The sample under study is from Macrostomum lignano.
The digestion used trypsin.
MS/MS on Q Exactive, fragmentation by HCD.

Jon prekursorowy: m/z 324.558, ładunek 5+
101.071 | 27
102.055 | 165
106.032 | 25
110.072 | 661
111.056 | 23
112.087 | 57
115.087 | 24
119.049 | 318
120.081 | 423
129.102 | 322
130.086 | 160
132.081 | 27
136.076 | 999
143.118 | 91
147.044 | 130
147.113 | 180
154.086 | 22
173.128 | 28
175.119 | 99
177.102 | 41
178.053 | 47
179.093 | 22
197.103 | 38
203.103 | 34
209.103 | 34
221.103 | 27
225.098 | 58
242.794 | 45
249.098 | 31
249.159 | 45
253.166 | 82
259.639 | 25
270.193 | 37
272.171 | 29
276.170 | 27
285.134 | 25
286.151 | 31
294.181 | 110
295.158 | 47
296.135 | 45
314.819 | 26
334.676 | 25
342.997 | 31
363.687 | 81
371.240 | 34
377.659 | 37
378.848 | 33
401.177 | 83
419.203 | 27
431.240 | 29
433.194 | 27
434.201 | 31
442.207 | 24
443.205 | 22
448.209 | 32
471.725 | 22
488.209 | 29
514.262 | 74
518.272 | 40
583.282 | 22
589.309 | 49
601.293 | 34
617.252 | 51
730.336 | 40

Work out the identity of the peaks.
E immonium = 102.055, H immonium = 110.072, R-17 immonium = 112.087, F immonium = 120.081, y1-18 = 129.102, y1-17 = 130.086, Y immonium = 136.076, y1 = 147.113, internal SH-28 = 197.103, internal HA = 209.103, internal SH = 225.098, y6^3 = 242.794, a2 = 249.159, y4^2 = 259.639, internal IR = 270.193, y2-18 = 276.170, internal HF = 285.134, y5-18^2 = 286.151, y2 = 294.181, y5^2 = 295.158, internal HAS = 296.135, y8^3 = 314.819, y6^2 = 363.687, internal RED = 401.177, y7-18^2 = 419.203, y3 = 431.240, internal HASH = 433.194, internal ASHF = 443.205, y11^3 = 448.209, y8^2 = 471.725, internal REDS = 488.209, internal IRED = 514.262, y4 = 518.272, y5 = 589.309

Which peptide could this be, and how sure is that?
YIREDSEHASHFK
Conf.: secure, 99%
Not ruled out: none found

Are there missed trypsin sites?
1 missed, following R3.